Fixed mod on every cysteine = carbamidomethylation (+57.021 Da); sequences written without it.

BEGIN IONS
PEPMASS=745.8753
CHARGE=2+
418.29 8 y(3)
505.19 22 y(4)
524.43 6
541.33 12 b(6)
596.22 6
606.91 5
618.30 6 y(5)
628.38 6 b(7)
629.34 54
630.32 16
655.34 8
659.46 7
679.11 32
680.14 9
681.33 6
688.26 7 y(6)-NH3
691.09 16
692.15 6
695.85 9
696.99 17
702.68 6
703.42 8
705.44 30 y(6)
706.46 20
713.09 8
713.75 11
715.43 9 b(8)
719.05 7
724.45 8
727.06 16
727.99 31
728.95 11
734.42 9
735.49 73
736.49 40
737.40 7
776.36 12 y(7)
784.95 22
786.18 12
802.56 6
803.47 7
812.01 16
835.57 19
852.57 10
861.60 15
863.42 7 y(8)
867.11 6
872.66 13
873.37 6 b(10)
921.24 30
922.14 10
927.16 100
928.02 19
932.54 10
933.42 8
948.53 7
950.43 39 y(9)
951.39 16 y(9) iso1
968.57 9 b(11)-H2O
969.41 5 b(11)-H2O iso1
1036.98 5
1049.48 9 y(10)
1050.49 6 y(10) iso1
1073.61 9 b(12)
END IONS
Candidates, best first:
* ALADAVSSASISNER | near certain
Elemental formula: C60H103N19O25 | Monoisotopic mass: 1489.7372 Da | Bonds covered: 8 of 14 | Source protein: Ferredoxin--nitrite reductase, chloroplastic (KP509_19G051000, A0A8T2SM98) | Residues: 80-94 | Protein's organism: Ceratopteris richardii | Observed mass: 1489.736 Da | Order not fixed by the main ion series: A1-A5, N13-R15

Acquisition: The sample is from Ceratopteris richardii. Native protein complexes of fern (Ceratopteris richardii) frond extract were separated by size exclusion chromatography to profile co-fractionating proteins. Runs are consecutive fractions of a single separation, with no treatment comparison. Conditions of this sample: run type: fraction series; material: frond extract; extract: native extract, size exclusion chromatography. The digesting enzyme was trypsin. The mass spectrometer was Orbitrap Fusion. Low-resolution MS/MS; allow 0.5 m/z on fragment masses.